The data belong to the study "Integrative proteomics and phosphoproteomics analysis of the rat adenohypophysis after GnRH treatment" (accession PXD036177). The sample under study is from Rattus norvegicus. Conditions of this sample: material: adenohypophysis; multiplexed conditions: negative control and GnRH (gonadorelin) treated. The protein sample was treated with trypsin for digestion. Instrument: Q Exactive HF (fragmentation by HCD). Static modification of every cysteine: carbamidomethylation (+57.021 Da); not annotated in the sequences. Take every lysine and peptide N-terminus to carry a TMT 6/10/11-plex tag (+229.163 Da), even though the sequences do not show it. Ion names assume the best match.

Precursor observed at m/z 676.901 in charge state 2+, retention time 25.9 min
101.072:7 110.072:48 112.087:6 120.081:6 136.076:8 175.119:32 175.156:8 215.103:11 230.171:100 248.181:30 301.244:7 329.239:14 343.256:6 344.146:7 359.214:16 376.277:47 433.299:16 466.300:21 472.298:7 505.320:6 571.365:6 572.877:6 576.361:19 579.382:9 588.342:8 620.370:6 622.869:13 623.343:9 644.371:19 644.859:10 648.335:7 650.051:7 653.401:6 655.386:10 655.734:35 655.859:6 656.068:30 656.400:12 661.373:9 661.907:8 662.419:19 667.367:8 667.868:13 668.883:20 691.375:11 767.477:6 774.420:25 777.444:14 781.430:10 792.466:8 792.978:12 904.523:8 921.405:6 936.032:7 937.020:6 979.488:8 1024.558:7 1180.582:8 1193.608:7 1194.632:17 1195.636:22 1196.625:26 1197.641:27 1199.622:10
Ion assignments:
Imm-H: 110.072
whole tag: 230.171
a1: 301.244
b1: 329.239
y1: 376.277
b2: 466.300
y2: 505.320
y3: 576.361
b3: 579.382
b4: 662.419
y4: 691.375
y5: 774.420
b5: 777.444
y7: 1024.558
Likeliest peptide: VHLT[Dehydrated]DAEK
Probability correct: 0.80
Next best: VHLTD[Dehydrated]AEK - 0.10
The peaks do not settle the modification site.